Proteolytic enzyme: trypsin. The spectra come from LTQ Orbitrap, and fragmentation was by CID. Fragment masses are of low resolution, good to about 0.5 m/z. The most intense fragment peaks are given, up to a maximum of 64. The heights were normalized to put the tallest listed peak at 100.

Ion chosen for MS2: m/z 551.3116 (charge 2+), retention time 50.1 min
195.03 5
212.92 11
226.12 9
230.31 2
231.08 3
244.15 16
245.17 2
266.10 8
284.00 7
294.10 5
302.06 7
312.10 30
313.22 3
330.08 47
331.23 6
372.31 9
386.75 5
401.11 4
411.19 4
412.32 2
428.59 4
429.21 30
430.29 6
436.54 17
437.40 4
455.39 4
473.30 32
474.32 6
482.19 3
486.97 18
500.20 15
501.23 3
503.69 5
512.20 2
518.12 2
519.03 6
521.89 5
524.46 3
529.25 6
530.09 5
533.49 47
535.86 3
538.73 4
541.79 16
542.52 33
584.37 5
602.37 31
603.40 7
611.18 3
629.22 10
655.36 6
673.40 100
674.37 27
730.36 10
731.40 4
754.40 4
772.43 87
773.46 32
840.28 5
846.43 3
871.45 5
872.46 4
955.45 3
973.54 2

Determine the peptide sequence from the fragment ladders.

In neutral form, the 2+ precursor at m/z 551.3116 has a mass of 1100.609 Da.

y series, C-terminal residue first, counted from water plus a proton (19.018):
y2 244.15: +225.13 = perhaps K/Q + P (order unknown)
y3 372.31: +128.16 = K/Q
y4 473.30: +100.99 = T
y5 602.37: +129.07 = E
y6 673.40: +71.03 = A
y7 772.43: +99.03 = V
y8 871.45: +99.02 = V
How far from the last y ion to MH+? 230.17 = perhaps D + D, or E + T, or M + V (order unknown)

b ladder (N-terminus first), start = proton (1.007):
b2 231.08: +230.07 = perhaps D + D, or E + T, or M + V (order unknown)
b3 330.08: +99.00 = V
b4 429.21: +99.13 = V
b5 500.20: +70.99 = A
b6 629.22: +129.02 = E
b7 730.36: +101.14 = T
b9 955.45: +225.09 = perhaps K/Q + P (order unknown)
Delta mass, final b ion to full peptide (MH+ minus water): 128.16 = K/Q

From b 955.45, y 244.15 and the neutral mass: 96.98 = P

From these steps alone: <230.07>VVAET(K/Q)P(K/Q).

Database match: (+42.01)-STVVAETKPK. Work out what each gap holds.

The gap of 230.07 is (+42.01)-ST, calculated 230.090.
The whole peptide comes to 1100.608 Da, against 1100.609 measured.

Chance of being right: 99%
Fragment ions:
- 244.15: y2
- 372.31: y3
- 473.30: y4
- 602.37: y5
- 673.40: y6
- 772.43: y7
- 386.75: y7++
- 871.45: y8
- 436.54: y8++
- 486.97: y9++
- 231.08: b2
- 330.08: b3
- 429.21: b4
- 500.20: b5
- 629.22: b6
- 730.36: b7
- 955.45: b9
- 226.12: y2-H2O
- 584.37: y5-H2O
- 655.36: y6-H2O
- 754.40: y7-H2O
- 312.10: b3-H2O
- 411.19: b4-H2O
- 482.19: b5-H2O
- 302.06: a3
- 542.52: precursor-H2O++
- 430.29: b4 isotope
- 474.32: y4 isotope
- 501.23: b5 isotope
- 603.40: y5 isotope
- 674.37: y6 isotope
- 731.40: b7 isotope
- 773.46: y7 isotope
- 872.46: y8 isotope